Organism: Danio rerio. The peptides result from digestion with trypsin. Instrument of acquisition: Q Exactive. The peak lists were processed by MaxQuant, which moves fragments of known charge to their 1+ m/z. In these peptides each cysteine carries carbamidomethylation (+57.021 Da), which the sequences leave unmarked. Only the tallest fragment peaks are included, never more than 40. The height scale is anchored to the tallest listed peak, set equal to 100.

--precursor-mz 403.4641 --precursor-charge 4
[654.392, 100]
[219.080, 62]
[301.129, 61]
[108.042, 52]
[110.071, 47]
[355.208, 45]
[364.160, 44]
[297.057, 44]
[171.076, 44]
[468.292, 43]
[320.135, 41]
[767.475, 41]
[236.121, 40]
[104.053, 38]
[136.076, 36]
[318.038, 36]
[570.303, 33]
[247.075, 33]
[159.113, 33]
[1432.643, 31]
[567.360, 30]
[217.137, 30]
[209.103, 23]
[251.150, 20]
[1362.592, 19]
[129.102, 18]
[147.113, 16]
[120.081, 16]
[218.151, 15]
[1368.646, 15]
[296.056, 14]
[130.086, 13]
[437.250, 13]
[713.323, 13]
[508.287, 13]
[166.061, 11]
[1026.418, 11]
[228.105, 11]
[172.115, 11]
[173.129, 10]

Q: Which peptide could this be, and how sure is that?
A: YHTPVDMLSVIHAK 0.99

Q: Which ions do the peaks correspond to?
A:
654.392 y6+
219.080 internal DM-CO
301.129 b2+
110.071 immonium H
355.208 y3+
468.292 y4+
767.475 y7+
104.053 immonium M
136.076 immonium Y
247.075 internal DM
567.360 y5+
209.103 internal HA
251.150 internal IH
129.102 y1-H2O+
147.113 y1+
218.151 y2+
130.086 y1-NH3+
437.250 internal SVIH
713.323 b6+

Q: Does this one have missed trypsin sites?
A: No.

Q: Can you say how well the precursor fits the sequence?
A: m/z calculated: 403.4644. Resulting error: -0.8 ppm.

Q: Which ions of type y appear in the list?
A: y1, y2, y3, y4, y5, y6 and y7.

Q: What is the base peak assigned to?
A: At m/z 654.392 the ion is y6+, which denotes the last 6 residues (SVIHAK), charge 1+.